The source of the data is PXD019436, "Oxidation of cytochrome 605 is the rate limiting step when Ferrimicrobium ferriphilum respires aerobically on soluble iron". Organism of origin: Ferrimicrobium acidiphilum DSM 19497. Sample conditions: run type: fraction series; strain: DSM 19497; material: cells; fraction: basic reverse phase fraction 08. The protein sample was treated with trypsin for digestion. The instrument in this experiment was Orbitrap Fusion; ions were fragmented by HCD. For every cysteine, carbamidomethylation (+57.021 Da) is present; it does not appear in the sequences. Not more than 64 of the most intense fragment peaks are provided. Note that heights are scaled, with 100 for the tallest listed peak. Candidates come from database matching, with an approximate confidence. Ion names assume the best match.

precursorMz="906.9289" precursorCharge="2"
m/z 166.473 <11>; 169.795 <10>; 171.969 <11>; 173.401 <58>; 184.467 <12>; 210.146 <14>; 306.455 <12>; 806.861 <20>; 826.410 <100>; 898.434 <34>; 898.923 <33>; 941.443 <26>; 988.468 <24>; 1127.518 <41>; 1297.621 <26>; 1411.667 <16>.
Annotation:
- y8, 826.410
- y10, 1127.518
- y12, 1297.621
- y9, 941.443
- y13, 1411.667
Peptide call: SLNSNGLWDPHGQ(deam)TASK
Confidence: 0.80
Also possible: other (confidence 0.20)
Observed mass: 1811.843 Da